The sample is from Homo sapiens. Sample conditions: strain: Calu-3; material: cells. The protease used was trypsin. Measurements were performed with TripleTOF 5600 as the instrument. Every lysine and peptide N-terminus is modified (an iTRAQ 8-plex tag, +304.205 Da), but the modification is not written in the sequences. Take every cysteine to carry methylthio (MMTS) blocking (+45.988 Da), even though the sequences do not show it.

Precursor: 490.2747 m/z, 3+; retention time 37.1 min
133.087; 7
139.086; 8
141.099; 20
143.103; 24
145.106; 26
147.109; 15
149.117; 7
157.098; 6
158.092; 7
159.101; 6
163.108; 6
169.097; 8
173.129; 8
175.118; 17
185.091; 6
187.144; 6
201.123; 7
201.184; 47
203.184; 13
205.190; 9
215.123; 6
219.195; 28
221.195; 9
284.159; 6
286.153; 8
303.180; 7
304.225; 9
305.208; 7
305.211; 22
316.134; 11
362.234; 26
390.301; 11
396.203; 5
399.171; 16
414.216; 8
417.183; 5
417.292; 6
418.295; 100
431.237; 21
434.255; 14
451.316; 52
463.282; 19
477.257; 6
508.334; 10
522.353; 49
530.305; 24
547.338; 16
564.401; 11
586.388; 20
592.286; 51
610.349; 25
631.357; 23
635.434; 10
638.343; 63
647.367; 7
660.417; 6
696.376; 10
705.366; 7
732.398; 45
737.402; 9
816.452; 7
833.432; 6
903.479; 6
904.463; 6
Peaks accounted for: 175.118 -> y1, 303.180 -> y2, 431.237 -> y3, 530.305 -> y4, 631.357 -> y5, 732.398 -> y6, 362.234 -> b1, 638.343 -> b3, 737.402 -> b4, 158.092 -> y1-NH3, 286.153 -> y2-NH3, 414.216 -> y3-NH3, 463.282 -> a2, 610.349 -> a3, 305.211 -> tag ion
Suggested sequence: GEFVTTVQQR - confident
Modified residues: only the fixed ones | Error: +2.3 ppm | Bonds covered: 8 of 9 | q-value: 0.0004 | Source protein: Malate dehydrogenase, cytoplasmic (MDH1, P40925) | Species: Homo sapiens | Residues the ladder does not order: E2-F3